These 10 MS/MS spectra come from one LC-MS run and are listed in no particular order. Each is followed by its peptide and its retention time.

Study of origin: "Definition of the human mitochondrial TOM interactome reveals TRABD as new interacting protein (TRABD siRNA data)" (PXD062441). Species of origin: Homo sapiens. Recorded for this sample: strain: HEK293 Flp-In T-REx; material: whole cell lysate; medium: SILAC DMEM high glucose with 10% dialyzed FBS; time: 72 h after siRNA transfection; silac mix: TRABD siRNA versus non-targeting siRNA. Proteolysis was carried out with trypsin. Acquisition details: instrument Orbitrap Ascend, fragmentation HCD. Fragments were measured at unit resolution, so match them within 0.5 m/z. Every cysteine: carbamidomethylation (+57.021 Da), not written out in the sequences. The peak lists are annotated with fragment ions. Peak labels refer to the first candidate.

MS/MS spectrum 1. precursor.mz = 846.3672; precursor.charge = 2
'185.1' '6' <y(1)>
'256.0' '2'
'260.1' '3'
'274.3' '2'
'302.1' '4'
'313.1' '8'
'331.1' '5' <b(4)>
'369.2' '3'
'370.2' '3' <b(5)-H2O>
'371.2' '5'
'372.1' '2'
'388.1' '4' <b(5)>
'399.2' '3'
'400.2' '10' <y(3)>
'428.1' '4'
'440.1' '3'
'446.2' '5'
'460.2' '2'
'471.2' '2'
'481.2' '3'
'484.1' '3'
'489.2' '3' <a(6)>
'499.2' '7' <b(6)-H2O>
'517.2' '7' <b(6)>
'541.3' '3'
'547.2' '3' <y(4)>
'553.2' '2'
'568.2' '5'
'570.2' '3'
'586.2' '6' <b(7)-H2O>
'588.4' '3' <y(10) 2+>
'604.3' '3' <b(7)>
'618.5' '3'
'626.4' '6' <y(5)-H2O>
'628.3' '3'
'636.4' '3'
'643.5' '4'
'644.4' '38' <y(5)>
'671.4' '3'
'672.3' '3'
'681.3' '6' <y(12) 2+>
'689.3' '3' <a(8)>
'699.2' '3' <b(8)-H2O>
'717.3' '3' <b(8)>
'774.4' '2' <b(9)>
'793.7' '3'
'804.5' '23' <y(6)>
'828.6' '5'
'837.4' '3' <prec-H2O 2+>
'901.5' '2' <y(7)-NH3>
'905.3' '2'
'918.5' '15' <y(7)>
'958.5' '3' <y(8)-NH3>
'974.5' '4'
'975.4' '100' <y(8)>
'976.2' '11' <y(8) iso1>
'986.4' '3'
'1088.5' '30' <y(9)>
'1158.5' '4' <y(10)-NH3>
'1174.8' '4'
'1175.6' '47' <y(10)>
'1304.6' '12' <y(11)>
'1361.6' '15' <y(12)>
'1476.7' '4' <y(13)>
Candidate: AGSDGESIGNCPFSQR(+10.01), almost certain
Recorded at 34.0 min

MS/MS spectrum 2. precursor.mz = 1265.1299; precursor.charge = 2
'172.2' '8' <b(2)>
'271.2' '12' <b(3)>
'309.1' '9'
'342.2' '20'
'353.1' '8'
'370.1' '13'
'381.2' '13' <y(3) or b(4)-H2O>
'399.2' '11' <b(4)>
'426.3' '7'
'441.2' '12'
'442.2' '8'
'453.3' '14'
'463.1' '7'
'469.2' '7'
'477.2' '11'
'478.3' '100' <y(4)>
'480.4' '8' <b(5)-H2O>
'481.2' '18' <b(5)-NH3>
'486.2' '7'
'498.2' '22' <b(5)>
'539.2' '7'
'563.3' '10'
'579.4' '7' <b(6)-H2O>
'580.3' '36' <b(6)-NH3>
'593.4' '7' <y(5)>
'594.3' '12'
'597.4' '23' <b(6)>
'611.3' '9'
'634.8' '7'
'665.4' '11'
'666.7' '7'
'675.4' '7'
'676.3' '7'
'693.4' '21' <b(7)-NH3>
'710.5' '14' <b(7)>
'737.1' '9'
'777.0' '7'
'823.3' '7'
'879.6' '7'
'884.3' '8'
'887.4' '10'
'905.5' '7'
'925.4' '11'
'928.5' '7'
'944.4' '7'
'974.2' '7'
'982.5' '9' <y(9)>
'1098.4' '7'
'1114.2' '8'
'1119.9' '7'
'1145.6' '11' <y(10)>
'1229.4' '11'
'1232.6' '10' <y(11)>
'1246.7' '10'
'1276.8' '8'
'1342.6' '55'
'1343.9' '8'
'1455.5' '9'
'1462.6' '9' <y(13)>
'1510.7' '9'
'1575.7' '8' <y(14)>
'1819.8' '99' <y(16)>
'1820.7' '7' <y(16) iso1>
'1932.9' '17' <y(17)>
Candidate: GNVQVVIPFLTESYSSSQDPPEK(+8.01), almost certain
Recorded at 67.6 min

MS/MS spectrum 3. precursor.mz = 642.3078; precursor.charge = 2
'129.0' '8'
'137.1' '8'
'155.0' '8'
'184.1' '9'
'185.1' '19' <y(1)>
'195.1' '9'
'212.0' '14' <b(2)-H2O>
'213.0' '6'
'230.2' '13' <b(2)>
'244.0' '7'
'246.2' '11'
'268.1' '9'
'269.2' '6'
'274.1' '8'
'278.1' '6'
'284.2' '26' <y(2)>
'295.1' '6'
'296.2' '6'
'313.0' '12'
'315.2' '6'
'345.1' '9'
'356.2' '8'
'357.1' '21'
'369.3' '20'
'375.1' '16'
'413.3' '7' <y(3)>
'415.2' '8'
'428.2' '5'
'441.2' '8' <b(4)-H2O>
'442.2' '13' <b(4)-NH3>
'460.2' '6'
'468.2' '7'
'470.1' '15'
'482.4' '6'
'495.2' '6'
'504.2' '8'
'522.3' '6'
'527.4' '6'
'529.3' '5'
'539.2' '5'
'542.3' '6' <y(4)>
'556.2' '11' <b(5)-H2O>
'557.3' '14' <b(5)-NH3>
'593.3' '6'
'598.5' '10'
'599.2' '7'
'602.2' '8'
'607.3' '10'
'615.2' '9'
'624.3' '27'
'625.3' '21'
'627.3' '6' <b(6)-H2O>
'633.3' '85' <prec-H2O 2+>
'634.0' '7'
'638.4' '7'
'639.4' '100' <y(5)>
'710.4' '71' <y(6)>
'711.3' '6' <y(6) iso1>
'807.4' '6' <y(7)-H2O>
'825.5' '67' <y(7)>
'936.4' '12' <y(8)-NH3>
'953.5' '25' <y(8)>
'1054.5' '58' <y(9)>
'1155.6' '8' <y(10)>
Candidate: QTTQDAPEEVR(+10.01), almost certain
Recorded at 18.9 min

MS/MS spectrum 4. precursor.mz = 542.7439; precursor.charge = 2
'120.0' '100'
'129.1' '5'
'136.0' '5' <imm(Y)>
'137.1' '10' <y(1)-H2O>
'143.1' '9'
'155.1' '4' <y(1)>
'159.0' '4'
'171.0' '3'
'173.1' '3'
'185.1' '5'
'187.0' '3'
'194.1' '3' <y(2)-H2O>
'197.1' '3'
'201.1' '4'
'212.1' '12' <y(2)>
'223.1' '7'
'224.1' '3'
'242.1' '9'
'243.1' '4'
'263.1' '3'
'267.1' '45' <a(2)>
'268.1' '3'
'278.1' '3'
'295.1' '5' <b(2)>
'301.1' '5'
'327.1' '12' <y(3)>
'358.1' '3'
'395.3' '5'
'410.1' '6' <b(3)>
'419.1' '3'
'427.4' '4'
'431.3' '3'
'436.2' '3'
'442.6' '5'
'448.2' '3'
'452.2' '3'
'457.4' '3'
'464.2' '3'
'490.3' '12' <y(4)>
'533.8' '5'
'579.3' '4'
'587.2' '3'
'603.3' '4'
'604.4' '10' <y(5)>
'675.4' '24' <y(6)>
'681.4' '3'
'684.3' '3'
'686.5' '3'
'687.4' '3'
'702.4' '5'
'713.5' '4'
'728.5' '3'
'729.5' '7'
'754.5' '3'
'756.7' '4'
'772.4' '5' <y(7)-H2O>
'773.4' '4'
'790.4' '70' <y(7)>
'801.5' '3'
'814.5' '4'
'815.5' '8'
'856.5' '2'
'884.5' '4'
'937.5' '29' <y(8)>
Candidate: FFDANYDGK(+8.01), almost certain
Recorded at 33.4 min

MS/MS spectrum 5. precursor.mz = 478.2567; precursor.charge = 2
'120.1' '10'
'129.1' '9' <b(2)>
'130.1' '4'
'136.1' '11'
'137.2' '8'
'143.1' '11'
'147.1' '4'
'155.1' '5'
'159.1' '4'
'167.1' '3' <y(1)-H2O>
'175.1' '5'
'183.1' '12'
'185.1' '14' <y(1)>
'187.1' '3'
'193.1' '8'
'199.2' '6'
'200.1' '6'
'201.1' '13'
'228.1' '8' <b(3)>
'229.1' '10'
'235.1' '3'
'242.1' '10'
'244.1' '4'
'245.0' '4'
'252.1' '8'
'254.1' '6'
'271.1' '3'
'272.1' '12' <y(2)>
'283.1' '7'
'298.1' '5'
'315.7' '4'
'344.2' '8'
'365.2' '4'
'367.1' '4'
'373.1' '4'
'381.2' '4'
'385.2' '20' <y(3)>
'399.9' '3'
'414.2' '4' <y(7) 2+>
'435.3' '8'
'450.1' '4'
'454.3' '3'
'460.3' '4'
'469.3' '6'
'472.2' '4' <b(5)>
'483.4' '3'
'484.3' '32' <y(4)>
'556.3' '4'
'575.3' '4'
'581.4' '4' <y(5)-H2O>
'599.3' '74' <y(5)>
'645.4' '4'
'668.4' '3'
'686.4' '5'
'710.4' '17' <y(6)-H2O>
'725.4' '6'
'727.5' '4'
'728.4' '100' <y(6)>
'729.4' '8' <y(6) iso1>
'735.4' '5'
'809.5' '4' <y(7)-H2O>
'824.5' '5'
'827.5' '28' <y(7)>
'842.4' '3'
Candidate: GAVEDVISR(+10.01), almost certain
Recorded at 30.3 min

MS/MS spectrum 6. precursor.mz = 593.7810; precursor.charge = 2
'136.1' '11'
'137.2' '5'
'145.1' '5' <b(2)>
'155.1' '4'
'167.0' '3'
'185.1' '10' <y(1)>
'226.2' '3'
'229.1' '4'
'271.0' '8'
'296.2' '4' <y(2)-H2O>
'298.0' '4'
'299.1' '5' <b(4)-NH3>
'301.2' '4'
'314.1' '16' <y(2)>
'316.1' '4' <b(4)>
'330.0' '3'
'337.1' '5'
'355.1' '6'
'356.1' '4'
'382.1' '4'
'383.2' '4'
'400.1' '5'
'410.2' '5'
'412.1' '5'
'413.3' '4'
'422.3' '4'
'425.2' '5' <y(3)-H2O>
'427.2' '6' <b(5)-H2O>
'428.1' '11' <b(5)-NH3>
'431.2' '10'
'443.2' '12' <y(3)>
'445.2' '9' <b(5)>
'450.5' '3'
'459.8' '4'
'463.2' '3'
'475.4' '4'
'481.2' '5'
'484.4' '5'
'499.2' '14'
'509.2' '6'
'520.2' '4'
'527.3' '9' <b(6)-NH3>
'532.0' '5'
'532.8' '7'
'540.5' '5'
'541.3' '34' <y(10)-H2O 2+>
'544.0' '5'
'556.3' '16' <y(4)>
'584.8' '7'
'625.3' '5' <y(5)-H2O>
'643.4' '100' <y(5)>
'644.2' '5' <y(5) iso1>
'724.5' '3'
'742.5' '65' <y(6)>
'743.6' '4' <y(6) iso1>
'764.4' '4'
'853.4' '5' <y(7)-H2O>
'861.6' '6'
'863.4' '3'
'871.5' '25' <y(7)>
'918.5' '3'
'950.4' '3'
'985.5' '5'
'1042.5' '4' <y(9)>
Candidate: SGGNEVSIEER(+10.01), almost certain
Recorded at 22.3 min

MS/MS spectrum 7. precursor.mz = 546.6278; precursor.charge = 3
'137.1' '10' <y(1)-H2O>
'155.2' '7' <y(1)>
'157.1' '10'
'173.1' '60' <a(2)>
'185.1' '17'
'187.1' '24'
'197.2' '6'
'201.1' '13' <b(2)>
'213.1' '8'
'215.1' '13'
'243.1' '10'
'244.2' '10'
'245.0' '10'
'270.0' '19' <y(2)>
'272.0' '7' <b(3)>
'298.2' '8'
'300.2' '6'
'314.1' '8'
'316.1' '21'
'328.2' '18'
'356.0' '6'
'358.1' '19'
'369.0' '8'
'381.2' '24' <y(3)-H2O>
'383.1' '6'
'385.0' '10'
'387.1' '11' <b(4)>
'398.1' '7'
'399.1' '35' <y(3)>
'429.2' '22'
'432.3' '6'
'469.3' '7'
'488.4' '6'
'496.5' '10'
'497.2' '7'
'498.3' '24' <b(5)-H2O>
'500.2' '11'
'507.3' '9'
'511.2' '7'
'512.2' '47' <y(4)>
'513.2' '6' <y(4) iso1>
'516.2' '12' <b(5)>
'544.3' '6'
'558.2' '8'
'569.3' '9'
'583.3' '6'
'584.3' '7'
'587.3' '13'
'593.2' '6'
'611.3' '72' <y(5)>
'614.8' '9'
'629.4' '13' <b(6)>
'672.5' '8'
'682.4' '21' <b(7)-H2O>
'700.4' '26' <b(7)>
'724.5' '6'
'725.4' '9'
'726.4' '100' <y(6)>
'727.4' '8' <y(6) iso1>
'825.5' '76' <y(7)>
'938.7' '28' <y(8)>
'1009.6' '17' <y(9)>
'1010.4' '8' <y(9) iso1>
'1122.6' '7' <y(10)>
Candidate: SLADELALVDVLEDK(+8.01), highly likely
Recorded at 70.1 min

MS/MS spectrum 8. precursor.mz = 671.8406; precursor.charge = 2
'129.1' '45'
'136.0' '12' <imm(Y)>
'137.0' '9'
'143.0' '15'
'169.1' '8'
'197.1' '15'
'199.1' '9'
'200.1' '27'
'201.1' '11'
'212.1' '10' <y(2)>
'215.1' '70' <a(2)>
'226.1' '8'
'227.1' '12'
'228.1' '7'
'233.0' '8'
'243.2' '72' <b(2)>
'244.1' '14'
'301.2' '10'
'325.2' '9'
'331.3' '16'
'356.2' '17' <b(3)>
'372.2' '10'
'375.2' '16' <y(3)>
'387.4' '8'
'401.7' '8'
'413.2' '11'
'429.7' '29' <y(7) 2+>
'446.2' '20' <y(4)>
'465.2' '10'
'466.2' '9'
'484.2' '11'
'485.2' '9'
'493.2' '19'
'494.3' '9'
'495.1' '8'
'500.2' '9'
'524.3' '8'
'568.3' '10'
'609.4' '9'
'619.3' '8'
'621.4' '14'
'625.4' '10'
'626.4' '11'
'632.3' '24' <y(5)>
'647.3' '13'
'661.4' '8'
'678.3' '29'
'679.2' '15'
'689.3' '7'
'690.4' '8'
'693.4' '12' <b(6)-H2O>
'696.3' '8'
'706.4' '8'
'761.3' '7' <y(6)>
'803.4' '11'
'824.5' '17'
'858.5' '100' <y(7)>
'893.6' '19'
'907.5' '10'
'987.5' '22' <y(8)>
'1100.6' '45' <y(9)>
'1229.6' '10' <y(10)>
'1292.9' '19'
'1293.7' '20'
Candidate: LEIEPEWAYGK(+8.01), almost certain
Recorded at 54.5 min

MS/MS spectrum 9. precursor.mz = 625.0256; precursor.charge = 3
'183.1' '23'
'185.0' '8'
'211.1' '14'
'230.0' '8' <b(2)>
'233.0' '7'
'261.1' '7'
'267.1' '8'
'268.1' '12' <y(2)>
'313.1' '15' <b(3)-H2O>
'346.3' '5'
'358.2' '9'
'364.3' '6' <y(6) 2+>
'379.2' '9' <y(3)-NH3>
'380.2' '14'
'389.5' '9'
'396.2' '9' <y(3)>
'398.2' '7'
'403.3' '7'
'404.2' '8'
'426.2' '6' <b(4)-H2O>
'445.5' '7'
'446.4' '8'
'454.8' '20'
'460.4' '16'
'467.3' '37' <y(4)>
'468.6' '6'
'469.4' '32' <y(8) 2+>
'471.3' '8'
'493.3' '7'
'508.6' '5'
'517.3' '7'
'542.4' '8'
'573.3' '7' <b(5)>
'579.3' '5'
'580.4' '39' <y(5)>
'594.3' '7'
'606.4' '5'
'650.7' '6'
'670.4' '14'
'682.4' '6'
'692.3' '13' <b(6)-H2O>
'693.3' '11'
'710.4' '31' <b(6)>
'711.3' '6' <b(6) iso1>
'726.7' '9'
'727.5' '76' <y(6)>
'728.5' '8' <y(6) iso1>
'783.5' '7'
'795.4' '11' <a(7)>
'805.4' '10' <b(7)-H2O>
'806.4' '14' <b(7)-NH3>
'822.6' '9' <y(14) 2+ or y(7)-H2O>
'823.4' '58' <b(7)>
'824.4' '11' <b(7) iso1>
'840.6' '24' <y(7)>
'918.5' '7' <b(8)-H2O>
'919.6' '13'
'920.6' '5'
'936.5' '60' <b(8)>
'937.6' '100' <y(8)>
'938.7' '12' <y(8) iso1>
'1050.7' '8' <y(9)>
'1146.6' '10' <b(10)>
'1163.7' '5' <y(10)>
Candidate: DNTIEHLLPLFLAQLK(+8.01), almost certain
Recorded at 76.1 min

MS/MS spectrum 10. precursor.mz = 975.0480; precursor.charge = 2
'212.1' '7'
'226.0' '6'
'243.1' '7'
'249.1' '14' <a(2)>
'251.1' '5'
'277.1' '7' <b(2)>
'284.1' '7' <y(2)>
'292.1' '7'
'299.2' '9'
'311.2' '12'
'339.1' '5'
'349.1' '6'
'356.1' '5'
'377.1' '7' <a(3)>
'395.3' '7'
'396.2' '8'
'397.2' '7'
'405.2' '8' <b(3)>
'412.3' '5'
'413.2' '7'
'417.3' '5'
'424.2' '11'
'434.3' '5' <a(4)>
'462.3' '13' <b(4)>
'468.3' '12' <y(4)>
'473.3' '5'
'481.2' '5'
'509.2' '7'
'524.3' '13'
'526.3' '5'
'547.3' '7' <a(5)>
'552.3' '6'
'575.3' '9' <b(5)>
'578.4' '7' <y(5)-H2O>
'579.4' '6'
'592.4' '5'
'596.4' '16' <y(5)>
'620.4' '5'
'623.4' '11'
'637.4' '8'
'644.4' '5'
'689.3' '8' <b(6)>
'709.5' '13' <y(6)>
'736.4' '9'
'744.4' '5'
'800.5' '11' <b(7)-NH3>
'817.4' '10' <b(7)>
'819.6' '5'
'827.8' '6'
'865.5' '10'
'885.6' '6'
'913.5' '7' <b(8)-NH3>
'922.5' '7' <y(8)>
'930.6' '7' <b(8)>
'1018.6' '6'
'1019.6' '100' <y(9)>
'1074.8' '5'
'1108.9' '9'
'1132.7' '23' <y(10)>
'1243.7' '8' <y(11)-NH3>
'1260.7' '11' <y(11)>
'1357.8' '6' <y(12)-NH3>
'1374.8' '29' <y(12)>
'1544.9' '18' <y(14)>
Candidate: LYQGINQLPNVIQALEK(+8.01), almost certain
Recorded at 69.1 min